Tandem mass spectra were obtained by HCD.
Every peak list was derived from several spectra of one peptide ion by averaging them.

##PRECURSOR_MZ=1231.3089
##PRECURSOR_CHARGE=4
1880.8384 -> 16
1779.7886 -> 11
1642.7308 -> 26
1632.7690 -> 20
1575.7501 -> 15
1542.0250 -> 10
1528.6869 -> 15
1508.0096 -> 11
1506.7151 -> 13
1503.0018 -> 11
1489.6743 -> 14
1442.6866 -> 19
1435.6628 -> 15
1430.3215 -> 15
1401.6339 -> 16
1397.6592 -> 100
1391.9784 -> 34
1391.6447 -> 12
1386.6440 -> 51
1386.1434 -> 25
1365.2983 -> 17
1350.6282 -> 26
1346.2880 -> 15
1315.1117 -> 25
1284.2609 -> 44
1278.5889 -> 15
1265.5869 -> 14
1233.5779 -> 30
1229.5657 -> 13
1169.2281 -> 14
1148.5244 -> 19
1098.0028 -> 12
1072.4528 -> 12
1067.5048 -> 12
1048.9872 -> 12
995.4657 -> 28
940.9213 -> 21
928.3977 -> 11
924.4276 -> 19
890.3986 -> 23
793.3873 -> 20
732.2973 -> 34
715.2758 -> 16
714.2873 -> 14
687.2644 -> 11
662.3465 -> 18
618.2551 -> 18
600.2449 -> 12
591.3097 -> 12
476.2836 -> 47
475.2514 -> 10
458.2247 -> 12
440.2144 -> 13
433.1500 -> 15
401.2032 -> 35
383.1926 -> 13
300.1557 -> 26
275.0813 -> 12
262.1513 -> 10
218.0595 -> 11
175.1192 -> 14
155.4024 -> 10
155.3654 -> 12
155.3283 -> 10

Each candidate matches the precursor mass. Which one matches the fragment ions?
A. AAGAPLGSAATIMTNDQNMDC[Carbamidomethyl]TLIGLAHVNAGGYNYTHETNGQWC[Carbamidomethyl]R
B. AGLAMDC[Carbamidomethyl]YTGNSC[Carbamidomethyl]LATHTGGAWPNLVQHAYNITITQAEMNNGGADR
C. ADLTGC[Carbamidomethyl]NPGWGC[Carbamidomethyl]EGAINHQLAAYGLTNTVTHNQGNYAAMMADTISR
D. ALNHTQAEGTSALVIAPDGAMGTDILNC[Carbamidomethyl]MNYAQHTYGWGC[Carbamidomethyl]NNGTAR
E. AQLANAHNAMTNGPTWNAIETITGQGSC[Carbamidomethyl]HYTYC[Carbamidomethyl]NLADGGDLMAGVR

C

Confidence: firm
Fragment annotation: 175.1192 (y1) | 218.0595 (internal-GC[Carbamidomethyl]) | 262.1513 (y2) | 275.0813 (internal-C[Carbamidomethyl]N) | 300.1557 (b3) | 383.1926 (b4-18) | 401.2032 (b4) | 433.1500 (internal-TGC[Carbamidomethyl]N) | 440.2144 (b5-18) | 458.2247 (b5) | 476.2836 (y4) | 591.3097 (y5) | 600.2449 (b6-18) | 618.2551 (b6) | 662.3465 (y6) | 687.2644 (internal-PGWGC[Carbamidomethyl]E) | 714.2873 (b7-18) | 715.2758 (b7-17) | 732.2973 (b7) | 793.3873 (y7) | 890.3986 (y16^2) | 924.4276 (y8) | 940.9213 (y17^2) | 995.4657 (y9) | 1072.4528 (b10) | 1098.0028 (y20^2) | 1148.5244 (y21^2) | 1229.5657 (y11) | 1233.5779 (y23^2) | 1284.2609 (y36^3) | 1315.1117 (y24^2) | 1346.2880 (y37^3) | 1350.6282 (y25^2) | 1365.2983 (y38^3) | 1386.1434 (y26^2) | 1386.6440 (y26^2 M+1) | 1435.6628 (y40^3) | 1442.6866 (y27^2) | 1506.7151 (y28^2) | 1508.0096 (y42^3) | 1528.6869 (y14) | 1642.7308 (y15) | 1779.7886 (y16) | 1880.8384 (y17)